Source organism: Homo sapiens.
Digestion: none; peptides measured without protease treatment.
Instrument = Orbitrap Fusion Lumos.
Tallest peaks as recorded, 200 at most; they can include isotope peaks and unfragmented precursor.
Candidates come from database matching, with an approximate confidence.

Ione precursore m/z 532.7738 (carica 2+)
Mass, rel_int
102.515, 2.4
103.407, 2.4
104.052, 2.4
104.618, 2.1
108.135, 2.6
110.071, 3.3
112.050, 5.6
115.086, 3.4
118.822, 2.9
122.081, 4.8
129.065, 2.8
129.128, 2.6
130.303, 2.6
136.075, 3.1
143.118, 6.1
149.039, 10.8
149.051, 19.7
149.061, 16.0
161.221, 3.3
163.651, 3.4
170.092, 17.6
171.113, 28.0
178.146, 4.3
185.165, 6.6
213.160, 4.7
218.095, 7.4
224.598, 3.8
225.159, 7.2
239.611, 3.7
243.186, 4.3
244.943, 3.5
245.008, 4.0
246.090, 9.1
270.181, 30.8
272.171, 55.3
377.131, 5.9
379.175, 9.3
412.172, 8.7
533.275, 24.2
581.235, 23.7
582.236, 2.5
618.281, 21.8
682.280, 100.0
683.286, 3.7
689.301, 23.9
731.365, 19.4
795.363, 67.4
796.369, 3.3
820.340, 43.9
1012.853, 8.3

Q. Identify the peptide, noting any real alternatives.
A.
1) VAVITSDGRM[Oxidation]	99%

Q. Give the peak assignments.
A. 104.052 immonium M; 143.118 a2; 171.113 b2; 185.165 int VI-CO; 213.160 int VI; 270.181 b3; 379.175 y3; 581.235 y5; 582.236 y5 isotope; 618.281 y6-CH4SO; 682.280 y6; 683.286 y6 isotope; 731.365 y7-CH4SO; 795.363 y7; 796.369 y7 isotope

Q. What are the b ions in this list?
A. b2 and b3.